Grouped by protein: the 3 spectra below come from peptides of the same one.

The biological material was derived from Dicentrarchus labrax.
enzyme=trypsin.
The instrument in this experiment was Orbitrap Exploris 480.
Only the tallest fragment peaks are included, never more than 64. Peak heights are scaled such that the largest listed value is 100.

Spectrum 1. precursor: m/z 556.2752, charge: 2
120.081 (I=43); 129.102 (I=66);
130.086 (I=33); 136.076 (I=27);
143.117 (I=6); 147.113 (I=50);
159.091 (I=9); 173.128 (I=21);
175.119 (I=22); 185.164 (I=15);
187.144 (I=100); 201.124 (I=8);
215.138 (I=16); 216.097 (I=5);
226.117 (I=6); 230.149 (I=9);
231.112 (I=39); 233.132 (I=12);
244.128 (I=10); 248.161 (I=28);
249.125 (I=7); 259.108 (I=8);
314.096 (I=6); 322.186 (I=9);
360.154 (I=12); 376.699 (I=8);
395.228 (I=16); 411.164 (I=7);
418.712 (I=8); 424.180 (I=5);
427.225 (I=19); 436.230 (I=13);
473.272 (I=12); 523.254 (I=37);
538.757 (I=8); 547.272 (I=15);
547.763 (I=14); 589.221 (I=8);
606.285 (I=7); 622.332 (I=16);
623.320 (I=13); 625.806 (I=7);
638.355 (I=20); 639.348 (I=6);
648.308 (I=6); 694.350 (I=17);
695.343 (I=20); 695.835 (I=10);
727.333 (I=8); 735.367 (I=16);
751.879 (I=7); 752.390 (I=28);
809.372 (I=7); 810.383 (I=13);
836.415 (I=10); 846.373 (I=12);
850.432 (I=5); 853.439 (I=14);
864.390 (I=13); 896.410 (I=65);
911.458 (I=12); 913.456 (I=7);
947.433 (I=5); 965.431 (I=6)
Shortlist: {"(pyro)-QFTNDKFTK": 0.99}
Fragment assignments:
y1-H2O+ 129.102
y1+ 147.113
immonium F 120.081
a2+ 231.112
y1-NH3+ 130.086
y6+ 752.390
y2+ 248.161
y5+ 638.355
y7++ 427.225
y3+ 395.228
y6-NH3+ 735.367
prec-H2O++ 547.272
y7+ 853.439
prec-NH3++ 547.763
b7+ 864.390
b3+ 360.154
b7-H2O+ 846.373
y7-NH3+ 836.415
int(DK) 244.128
y2-H2O+ 230.149
y7-NH3++ 418.712
b2+ 259.108
y6++ 376.699
b5+ 589.221
int(FT) 249.125
b8+ 965.431
b7-NH3++ 424.180
int(TN) 216.097
b8-H2O+ 947.433

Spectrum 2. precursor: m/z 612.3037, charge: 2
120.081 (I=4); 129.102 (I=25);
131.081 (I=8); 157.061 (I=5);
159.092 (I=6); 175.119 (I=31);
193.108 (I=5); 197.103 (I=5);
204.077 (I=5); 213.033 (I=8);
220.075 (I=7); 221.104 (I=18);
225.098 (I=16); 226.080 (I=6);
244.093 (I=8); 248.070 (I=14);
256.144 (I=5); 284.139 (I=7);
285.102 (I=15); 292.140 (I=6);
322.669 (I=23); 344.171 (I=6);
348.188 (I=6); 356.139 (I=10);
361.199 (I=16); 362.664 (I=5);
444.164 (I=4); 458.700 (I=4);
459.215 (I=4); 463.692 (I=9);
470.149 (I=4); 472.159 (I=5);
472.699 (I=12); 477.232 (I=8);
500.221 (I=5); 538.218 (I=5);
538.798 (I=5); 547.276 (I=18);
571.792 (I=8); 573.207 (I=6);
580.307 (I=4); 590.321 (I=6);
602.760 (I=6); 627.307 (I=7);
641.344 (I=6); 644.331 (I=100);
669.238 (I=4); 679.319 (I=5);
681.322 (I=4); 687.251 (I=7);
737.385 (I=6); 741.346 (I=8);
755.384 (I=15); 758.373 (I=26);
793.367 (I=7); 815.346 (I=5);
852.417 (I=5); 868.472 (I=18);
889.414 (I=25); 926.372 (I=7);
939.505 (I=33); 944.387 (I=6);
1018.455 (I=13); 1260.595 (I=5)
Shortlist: {"M(ox)HAINGFVYR": 0.99}
Fragment assignments:
y8+ 939.505
y1+ 175.119
b2-CH4SO+ 221.104
y7+ 868.472
b2+ 285.102
y6+ 755.384
b3+ 356.139
b5++ 292.140
y5+ 641.344
prec-CH4SO++ 580.307
immonium F 120.081

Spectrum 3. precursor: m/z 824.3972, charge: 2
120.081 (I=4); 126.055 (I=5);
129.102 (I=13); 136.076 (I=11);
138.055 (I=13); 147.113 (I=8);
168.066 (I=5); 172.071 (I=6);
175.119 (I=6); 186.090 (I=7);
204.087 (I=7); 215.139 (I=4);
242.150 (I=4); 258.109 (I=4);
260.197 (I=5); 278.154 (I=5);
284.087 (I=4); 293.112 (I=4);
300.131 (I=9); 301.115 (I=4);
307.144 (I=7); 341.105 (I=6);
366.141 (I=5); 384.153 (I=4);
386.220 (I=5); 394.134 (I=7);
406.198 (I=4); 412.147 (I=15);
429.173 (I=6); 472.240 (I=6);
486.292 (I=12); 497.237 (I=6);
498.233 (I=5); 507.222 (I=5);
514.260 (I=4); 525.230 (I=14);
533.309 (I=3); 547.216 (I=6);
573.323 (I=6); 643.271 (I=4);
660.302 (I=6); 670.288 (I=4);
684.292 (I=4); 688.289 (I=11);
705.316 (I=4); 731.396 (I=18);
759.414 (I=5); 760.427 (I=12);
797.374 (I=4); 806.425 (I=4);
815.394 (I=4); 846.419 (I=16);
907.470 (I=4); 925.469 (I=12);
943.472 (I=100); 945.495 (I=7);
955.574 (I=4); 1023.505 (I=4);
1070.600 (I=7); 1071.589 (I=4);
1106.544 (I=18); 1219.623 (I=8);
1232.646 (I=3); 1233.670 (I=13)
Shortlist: {"GNEGALYPDGTSPELK": 0.99}
Fragment assignments:
y9+ 943.472
y7+ 731.396
y10+ 1106.544
y8+ 846.419
b5-NH3+ 412.147
b6-NH3+ 525.230
y1-H2O+ 129.102
y4+ 486.292
y9-H2O+ 925.469
b7-NH3+ 688.289
immonium Y 136.076
y11+ 1219.623
y1+ 147.113
b2+ 172.071
b4-NH3+ 341.105
b5+ 429.173
y5+ 573.323
y9++ 472.240
y2+ 260.197
b3+ 301.115
b7+ 705.316
prec-H2O++ 815.394
int(GAL) 242.150
b3-NH3+ 284.087
int(EGA) 258.109

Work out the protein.
Hephaestin (cp, A0A8C4EIT7).

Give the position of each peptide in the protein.
GNEGALYPDGTSPELK (133-148), MHAINGFVYR (606-615), QFTNDKFTK (771-779).

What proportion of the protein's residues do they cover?
They cover 3% of the protein, 35 of its 1115 residues.